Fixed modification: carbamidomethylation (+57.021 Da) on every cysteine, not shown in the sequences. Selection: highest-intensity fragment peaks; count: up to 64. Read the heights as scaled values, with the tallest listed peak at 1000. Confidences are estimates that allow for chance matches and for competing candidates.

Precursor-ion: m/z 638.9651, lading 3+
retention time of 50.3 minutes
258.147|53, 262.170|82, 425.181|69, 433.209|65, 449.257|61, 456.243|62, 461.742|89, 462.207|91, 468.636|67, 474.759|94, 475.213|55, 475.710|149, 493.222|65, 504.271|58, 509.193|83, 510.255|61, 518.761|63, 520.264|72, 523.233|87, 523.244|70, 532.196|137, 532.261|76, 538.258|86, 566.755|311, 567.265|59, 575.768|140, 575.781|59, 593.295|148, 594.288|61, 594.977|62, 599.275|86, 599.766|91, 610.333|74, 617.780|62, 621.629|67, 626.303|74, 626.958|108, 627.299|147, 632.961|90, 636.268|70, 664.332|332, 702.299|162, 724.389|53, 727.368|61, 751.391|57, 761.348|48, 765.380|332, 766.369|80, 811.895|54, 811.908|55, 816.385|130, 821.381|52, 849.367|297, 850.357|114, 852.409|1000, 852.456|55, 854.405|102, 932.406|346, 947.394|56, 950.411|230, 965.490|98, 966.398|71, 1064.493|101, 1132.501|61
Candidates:
1. VNT[Phospho]HGIFTISTASMVEK, probability 0.99
Monoisotopic mass: 1913.8958 Da | Matched intensity: 58% | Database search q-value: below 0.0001 | From protein: Heat shock protein 105 kDa (HSPH1, Q92598) | Residues the ladder does not order: V1-H4, G5-I6, S13-K17
Interpreted peaks: {"593.30": "y5", "664.33": "y6", "765.38": "y7", "852.41": "y8", "965.49": "y9", "532.20": "b4", "702.30": "b6", "849.37": "b7", "425.18": "b7++", "950.41": "b8", "475.71": "b8++", "532.26": "b9++", "575.77": "b10++", "626.30": "b11++", "258.15": "y2-H2O", "751.39": "b7-H3PO4", "932.41": "b8-H2O", "523.24": "b9-H2O++", "1132.50": "b10-H2O", "566.76": "b10-H2O++", "567.27": "b10-NH3++", "617.78": "b11-NH3++", "632.96": "precursor-H2O+++"}

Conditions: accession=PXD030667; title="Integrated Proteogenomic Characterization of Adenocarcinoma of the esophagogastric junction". Sample organism: Homo sapiens. Protein cleavage by trypsin. The spectra were recorded on autoflex.